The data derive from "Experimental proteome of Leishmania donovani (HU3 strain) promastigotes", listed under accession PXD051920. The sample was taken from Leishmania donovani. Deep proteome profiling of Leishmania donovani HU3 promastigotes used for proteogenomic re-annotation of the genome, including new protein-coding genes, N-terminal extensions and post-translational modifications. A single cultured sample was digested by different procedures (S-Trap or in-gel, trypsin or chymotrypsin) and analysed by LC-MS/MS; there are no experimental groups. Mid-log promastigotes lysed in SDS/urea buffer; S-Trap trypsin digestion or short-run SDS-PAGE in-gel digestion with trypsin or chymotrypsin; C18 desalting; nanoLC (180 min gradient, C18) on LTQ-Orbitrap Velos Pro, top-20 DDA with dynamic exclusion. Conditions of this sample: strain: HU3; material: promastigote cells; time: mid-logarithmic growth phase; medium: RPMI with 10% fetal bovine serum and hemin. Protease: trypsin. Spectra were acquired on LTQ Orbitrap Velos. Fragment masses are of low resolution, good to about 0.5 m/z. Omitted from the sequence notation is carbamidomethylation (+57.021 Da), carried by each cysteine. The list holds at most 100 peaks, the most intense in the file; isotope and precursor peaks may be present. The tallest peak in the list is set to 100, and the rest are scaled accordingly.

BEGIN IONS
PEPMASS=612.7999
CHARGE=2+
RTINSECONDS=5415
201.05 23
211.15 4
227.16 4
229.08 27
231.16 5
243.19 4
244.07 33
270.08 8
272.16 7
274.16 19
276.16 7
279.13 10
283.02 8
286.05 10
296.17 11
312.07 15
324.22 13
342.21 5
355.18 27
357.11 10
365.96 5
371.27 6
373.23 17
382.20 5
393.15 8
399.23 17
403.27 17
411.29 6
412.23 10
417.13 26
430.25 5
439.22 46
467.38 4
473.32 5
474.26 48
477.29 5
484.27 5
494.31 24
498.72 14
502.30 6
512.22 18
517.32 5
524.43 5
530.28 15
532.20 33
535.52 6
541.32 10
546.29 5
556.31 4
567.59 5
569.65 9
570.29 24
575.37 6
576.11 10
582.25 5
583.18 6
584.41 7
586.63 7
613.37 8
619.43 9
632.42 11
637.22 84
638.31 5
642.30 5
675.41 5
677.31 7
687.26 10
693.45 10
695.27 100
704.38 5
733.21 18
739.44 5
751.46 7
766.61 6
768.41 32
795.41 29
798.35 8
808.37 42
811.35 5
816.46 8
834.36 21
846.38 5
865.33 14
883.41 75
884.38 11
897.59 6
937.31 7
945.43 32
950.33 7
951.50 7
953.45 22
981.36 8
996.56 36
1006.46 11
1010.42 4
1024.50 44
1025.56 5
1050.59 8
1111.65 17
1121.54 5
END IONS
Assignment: EVIDMYTEPK [0.99]
Modifications: none
Theoretical neutral mass: 1223.5744 Da
Precursor error: +8.9 ppm
Share of listed intensity explained: 40%
Bonds covered: 7 of 9
Taxon: Leishmania donovani
Order taken from the database: E1-V2, P9-K10
Annotation: 201.05 = a_2 | 211.15 = b_2-H2O | 227.16 = y_2-NH3 | 229.08 = b_2 | 244.07 = y_2 | 324.22 = b_3-H2O | 342.21 = b_3 | 355.18 = y_3-H2O | 373.23 = y_3 | 439.22 = b_4-H2O | 474.26 = y_4 | 498.72 = y_8²⁺ | 570.29 = b_5-H2O | 637.22 = y_5 | 638.31 = y_5 isotope | 768.41 = y_6 | 834.36 = b_7-H2O | 865.33 = y_7-H2O | 883.41 = y_7 | 884.38 = y_7 isotope | 953.45 = a_8 | 981.36 = b_8 | 996.56 = y_8